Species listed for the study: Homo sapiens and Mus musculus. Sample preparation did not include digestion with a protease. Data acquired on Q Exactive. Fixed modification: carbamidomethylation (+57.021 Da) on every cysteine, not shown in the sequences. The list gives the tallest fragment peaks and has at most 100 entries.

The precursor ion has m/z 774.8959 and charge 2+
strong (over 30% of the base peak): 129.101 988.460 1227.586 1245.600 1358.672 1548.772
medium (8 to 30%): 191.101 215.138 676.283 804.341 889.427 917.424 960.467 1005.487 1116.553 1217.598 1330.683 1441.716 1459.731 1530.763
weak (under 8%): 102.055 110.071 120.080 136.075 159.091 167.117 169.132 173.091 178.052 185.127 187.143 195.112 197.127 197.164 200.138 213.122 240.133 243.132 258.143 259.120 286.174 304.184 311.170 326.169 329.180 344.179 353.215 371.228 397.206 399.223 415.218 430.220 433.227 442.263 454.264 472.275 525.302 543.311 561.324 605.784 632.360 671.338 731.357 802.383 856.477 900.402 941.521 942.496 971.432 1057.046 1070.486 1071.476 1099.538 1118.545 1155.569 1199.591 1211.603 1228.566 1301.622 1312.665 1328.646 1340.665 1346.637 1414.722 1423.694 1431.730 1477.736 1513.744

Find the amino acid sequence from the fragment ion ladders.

A neutral mass of 1547.777 Da follows from the precursor at m/z 774.8959 with charge 2+.

y ladder as read from the C-terminus, with water plus a proton (19.018) as the base:
y2 191.101: +172.083 = tentatively A + T, order unknown
y3 304.184: +113.083 = L/I
y4 433.227: +129.043 = E
y5 561.324: +128.097 = K
y6 632.360: +71.036 = A
Gap between the last y ion and the whole peptide (MH+): 916.42 = a stretch of undetermined residues

b fragments, read from the N-terminus, starting with one proton (1.007):
b ion 430.220: +429.213 = a stretch of undetermined residues
b ion 676.283: +246.063 = tentatively D + M, order unknown
b ion 804.341: +128.058 = Q
b ion 917.424: +113.083 = L/I
b ion 988.460: +71.036 = A
b ion 1116.553: +128.093 = K
b ion 1245.600: +129.047 = E
b ion 1358.672: +113.072 = L/I
b ion 1459.731: +101.059 = T
Last b -> MH+ - H2O (whole peptide): 71.04 = A

What the steps support is (429.213 Da)(246.063 Da)QLAKELTA; they leave the rest open. L = Leu or Ile.

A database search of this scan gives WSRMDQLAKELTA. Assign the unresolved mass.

WSR weighs 429.212, for the gap of 429.213.
MD weighs 246.067, for the gap of 246.063.
Its calculated mass is 1547.777 Da, and the precursor gives 1547.777.

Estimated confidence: 99%
Assignments: y2 (191.101) | y3 (304.184) | y4 (433.227) | y5 (561.324) | y6 (632.360) | b3 (430.220) | b5 (676.283) | b6 (804.341) | b7 (917.424) | b8 (988.460) | b9 (1116.553) | b10 (1245.600) | b11 (1358.672) | b12 (1459.731) | y2-H2O (173.091) | y3-H2O (286.174) | y4-H2O (415.218) | y5-H2O (543.311) | y8-NH3 (856.477) | b7-NH3 (900.402) | b8-NH3 (971.432) | b9-NH3 (1099.538) | b10-H2O (1227.586) | b10-NH3 (1228.566) | b11-H2O (1340.665) | b11-NH3 2+ (671.338) | b12-H2O (1441.716) | a7 (889.427) | a8 (960.467) | a10 (1217.598) | a11 (1330.683) | a12 (1431.730) | prec (1548.772) | LA internal (185.127) | LT-CO internal (187.143) | LT-H2O internal (197.127) | AK internal (200.138) | LT internal (215.138) | KE-H2O internal (240.133) | EL internal (243.132) | KE internal (258.143) | AKE-H2O internal (311.170) | ELT-H2O internal (326.169) | AKE internal (329.180) | ELT internal (344.179) | KEL-H2O internal (353.215) | KEL internal (371.228) | LAKE internal (442.263) | KELT internal (472.275) | imm E (102.055) | imm W (159.091)